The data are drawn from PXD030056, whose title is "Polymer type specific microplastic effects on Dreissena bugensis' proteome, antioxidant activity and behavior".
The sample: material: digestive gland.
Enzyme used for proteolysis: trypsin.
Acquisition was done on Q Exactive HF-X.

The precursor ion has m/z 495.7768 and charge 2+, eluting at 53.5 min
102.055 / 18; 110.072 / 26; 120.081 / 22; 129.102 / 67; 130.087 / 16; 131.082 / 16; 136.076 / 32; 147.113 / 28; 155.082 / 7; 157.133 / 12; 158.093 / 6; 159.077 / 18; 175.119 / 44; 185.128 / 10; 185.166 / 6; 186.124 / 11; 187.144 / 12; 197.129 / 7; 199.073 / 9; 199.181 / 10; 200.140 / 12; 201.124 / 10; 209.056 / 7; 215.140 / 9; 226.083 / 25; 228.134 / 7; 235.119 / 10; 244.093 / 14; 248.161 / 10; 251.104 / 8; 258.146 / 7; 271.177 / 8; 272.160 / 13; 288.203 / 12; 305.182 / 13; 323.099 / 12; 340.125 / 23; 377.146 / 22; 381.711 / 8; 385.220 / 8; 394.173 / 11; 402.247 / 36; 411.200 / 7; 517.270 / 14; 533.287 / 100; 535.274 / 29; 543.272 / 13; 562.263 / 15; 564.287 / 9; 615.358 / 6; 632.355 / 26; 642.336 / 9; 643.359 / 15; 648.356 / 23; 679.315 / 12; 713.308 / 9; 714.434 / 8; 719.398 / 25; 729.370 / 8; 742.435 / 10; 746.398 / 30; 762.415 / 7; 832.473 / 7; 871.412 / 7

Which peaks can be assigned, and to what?
147.113 is y1 +K, 305.182 is y3 +TG, 535.274 is y5 +TE, 648.356 is y6 +I, 719.398 is y7 +A, 832.473 is y8 +L, 159.077 is b2 +SA, 272.160 is b3 +L, 129.102 is y1-H2O, 130.087 is y1-NH3, 186.124 is y2-H2O, 517.270 is y5-H2O, 131.082 is a2, 102.055 is immonium E

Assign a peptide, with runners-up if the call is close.
SALAITETGK
Certainty: 99%

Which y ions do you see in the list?
y1, y3, y5, y6, y7 and y8.

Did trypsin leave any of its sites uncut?
There are none.

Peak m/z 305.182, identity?
Ion: y3. m/z: 305.182. Corresponds to the last 3 residues (TGK), charge 1+.

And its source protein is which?
TEPP protein (DPMN_179764, A0A9D4IMH1, Dreissena polymorpha), residues 93 to 102.